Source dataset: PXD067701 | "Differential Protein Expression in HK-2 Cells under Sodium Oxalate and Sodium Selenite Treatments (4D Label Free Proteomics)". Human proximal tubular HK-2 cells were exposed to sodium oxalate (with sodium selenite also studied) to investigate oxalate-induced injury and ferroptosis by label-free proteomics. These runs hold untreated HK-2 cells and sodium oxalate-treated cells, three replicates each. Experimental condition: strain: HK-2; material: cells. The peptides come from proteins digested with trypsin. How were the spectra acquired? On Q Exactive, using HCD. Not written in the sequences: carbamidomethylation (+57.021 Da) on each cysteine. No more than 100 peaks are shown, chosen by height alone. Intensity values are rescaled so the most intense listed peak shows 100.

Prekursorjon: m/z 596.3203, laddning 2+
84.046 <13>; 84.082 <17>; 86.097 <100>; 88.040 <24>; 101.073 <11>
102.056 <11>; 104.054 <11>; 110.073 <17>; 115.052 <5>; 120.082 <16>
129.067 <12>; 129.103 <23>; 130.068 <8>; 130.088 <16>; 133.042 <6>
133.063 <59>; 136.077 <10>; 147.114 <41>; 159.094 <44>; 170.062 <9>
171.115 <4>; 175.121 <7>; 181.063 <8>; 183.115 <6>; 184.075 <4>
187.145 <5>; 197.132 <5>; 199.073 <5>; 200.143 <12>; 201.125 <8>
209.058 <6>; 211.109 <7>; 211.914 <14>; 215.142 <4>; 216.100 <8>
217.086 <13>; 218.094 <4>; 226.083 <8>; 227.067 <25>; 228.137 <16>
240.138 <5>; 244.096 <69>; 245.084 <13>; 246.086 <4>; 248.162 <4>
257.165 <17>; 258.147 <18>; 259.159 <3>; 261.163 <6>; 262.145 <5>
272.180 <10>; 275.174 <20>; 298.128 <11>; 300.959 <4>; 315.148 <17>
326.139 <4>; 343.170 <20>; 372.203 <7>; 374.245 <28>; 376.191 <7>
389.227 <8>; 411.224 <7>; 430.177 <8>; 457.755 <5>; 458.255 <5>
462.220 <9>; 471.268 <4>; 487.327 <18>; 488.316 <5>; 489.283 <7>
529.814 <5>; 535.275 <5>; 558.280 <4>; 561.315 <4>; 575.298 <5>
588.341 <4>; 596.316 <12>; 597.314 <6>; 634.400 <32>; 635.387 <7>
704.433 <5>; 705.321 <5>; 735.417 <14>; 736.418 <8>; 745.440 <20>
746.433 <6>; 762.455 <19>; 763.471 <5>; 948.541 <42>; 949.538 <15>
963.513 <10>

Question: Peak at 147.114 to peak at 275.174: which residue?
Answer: That is a gap of 128.060, so it matches glutamine (Q) (residue mass 128.059).

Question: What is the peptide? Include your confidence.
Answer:
  DQWQFLVQK (99%)

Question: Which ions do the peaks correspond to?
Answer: 84.05 Q-NH3 immonium; 84.08 K-NH3 immonium; 86.10 L/I immonium; 88.04 a1+; 101.07 Q immonium; 120.08 F immonium; 129.10 y1-H2O+; 130.09 y1-NH3+; 147.11 y1+; 159.09 W immonium; 200.14 int. VQ-CO; 216.10 a2+; 226.08 b2-H2O+; 227.07 b2-NH3+; 228.14 int. VQ; 244.10 b2+; 257.17 y2-H2O+; 258.15 y2-NH3+; 261.16 int. FL; 275.17 y2+; 315.15 int. QW; 374.25 y3+; 430.18 b3+; 462.22 int. WQF; 487.33 y4+; 596.32 precursor++; 634.40 y5+; 745.44 y6-NH3+; 762.46 y6+; 948.54 y7+; 949.54 y7+ isotope

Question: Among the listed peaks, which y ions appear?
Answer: y1, y2, y3, y4, y5, y6 and y7.

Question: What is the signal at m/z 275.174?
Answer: Identity of m/z 275.174: y2+ - the last 2 residues (QK), charge 1+.

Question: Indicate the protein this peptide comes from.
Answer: Spectrin alpha chain, non-erythrocytic 1 (SPTAN1, Q13813), residues 1638 to 1646.

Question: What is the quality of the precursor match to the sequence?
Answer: A theoretical m/z of 596.3115 puts the error at +14.8 ppm.